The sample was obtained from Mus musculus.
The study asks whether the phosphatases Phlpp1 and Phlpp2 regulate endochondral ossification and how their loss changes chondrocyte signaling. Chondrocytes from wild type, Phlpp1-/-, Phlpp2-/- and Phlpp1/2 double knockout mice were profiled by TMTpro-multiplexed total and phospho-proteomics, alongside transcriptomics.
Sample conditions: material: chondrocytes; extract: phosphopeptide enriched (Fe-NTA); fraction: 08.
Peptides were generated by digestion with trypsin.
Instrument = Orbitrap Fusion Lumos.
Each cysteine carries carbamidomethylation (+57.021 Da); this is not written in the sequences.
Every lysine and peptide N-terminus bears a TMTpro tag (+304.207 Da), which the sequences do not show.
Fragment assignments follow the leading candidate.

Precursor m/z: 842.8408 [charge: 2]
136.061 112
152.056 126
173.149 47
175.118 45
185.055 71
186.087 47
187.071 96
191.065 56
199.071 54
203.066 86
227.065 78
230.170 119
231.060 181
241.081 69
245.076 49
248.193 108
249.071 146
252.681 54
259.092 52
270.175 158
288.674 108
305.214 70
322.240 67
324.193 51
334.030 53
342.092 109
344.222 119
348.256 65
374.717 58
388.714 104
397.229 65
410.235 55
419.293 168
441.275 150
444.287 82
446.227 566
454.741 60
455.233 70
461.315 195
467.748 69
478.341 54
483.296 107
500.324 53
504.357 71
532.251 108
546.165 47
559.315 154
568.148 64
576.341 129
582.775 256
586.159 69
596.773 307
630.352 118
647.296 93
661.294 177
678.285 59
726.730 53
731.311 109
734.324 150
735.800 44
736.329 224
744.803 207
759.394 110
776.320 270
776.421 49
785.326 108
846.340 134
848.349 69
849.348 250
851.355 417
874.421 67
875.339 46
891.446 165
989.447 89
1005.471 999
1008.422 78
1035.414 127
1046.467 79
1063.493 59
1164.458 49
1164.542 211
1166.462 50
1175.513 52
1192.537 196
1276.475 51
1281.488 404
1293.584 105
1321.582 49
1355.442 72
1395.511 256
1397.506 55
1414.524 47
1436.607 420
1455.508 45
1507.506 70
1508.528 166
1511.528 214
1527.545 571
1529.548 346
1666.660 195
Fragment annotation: 1436.607 -> b10 | 596.773 -> b8++ | 776.320 -> b11++ | 1164.542 -> a8 | 1192.537 -> b8 | 461.315 -> b1 | 231.060 -> y2-H2O | 661.294 -> b9++ | 891.446 -> b5 | 559.315 -> b2-NH3 | 249.071 -> y2 | 576.341 -> b2 | 630.352 -> b3-NH3 | 759.394 -> b4-NH3 | 532.251 -> b7++ | 1293.584 -> a9 | 989.447 -> b6-NH3 | 1046.467 -> b7-NH3 | 305.214 -> intact tag | 874.421 -> b5-NH3 | 1063.493 -> b7 | 1175.513 -> b8-NH3 | 776.421 -> b4 | 1321.582 -> b9
Assignment: RDAEDDGEEDDD (confidence 99%)
Monoisotopic mass: 1683.6668 Da | Error: +0.1 ppm | Backbone bonds with an ion: 9 of 11 | Protein's organism: Mus musculus | Neutral mass: 1683.667 Da | Stretches of unproven order: A3-E4, D6-G7